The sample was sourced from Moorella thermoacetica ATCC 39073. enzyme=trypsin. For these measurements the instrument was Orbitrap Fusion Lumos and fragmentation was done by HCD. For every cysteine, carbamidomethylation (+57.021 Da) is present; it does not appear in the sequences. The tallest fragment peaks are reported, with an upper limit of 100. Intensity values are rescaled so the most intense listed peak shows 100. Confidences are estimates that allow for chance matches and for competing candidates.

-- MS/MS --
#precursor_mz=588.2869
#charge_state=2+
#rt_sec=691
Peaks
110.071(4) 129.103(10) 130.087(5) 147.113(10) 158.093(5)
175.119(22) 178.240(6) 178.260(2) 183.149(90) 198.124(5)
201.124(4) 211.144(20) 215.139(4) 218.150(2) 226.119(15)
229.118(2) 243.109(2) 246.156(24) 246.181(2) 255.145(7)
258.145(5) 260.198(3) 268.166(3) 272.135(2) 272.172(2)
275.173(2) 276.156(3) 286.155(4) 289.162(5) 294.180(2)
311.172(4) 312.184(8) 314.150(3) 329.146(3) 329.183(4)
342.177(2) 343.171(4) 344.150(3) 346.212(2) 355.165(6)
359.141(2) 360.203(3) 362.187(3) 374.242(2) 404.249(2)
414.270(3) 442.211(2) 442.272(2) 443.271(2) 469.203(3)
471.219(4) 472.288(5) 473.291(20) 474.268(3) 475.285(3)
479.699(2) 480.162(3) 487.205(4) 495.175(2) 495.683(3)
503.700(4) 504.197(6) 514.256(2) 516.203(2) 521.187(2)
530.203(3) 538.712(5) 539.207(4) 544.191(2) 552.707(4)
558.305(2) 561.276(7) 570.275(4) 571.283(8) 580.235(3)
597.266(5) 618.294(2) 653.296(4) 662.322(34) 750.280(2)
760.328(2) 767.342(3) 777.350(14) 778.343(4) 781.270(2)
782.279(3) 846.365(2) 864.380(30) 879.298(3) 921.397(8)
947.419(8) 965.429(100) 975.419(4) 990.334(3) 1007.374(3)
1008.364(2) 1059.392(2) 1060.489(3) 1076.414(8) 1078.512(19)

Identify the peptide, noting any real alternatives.
1) PITSDTSNNAR	99%

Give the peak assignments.
158.093 [y1-NH3], 175.119 [y1], 183.149 [a2], 211.144 [b2], 215.139 [int IT], 246.156 [y2], 272.135 [y5-H2O(2+)], 294.180 [b3-H2O], 343.171 [y3-NH3], 360.203 [y3], 514.256 [b5], 561.276 [y5], 662.322 [y6], 760.328 [y7-NH3], 777.350 [y7], 846.365 [y8-H2O], 864.380 [y8], 947.419 [y9-H2O], 965.429 [y9], 1078.512 [y10]